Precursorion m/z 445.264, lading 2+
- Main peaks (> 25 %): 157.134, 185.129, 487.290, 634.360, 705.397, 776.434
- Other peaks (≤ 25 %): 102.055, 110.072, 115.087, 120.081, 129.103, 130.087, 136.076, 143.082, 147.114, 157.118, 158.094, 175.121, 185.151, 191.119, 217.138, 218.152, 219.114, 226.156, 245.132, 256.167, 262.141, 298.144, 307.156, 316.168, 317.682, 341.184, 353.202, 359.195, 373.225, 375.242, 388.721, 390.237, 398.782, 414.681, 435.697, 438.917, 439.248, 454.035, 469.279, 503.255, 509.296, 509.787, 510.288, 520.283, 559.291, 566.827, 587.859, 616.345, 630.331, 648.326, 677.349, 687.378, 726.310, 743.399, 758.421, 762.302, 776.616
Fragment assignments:
ion	m/z
internal AA-CO	115.087
F immonium	120.081
y1-H2O	129.103
y1-NH3	130.087
internal AA	143.082
y1	147.114
a2	157.134
b2	185.129
internal AF-CO	191.119
internal AF	219.114
internal PK	226.156
internal FP	245.132
b3	256.167
y2	262.141
internal AFP	316.168
y5++	317.682
internal PKD	341.184
y6++	353.202
internal FPK	373.225
y7++	388.721
y3	390.237
y4-H2O	469.279
y4	487.290
y5-H2O	616.345
y5	634.360
y6	705.397
y7-H2O	758.421
y7	776.434
Call: IAAFPKDK
Posterior probability: 99%
Mods: none | Elemental formula: C42H68N10O11 | Calculated mass: 888.5069 Da | Share of listed intensity explained: 86% | Backbone bonds with an ion: 7 of 7 | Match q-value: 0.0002 | Protein: Carbamoyl phosphate synthase large chain (carB, A0A4P6HKI8) | Residues the ladder does not order: none

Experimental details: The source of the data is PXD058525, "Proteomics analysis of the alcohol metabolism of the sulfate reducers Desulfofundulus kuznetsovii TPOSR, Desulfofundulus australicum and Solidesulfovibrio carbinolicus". Sample conditions: material: cells; genotype: wild type; treatment: electron donor: ethanol; dose: 20 mM; medium: sulfate basal medium with cobalt and vitamin B12; time: mid-exponential phase. The digestion used trypsin. Acquisition: HCD on Orbitrap Exploris 480.